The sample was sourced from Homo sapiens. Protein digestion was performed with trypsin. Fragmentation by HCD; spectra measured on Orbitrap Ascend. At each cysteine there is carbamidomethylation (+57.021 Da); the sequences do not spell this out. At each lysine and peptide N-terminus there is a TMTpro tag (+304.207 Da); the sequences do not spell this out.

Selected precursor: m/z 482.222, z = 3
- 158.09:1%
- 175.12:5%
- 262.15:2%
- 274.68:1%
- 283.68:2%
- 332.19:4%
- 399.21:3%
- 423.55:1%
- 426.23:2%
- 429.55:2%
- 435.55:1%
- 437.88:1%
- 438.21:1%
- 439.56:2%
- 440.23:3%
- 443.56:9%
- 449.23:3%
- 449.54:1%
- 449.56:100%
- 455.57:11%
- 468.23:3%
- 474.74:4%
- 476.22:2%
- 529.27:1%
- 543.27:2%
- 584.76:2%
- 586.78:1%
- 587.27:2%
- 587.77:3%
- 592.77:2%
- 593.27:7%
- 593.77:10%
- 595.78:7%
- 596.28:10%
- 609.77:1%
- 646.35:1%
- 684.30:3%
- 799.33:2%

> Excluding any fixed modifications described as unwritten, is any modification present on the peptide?
Yes, it has phosphorylation on S6.

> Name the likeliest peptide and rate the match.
{"SRDSES[Phospho]HSR": "98%"}

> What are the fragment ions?
158.09 (y1-NH3), 175.12 (y1), 262.15 (y2), 274.68 (b2 2+), 332.19 (b3 2+), 399.21 (y3), 440.23 (b5 2+), 449.56 (p-H3PO4 3+), 468.23 (y4-H3PO4), 474.74 (b6-H3PO4 2+), 476.22 (p-H2O 3+), 543.27 (b7-H3PO4 2+), 586.78 (b8-H3PO4 2+), 646.35 (b3-NH3), 684.30 (y6-H3PO4), 799.33 (y7-H3PO4)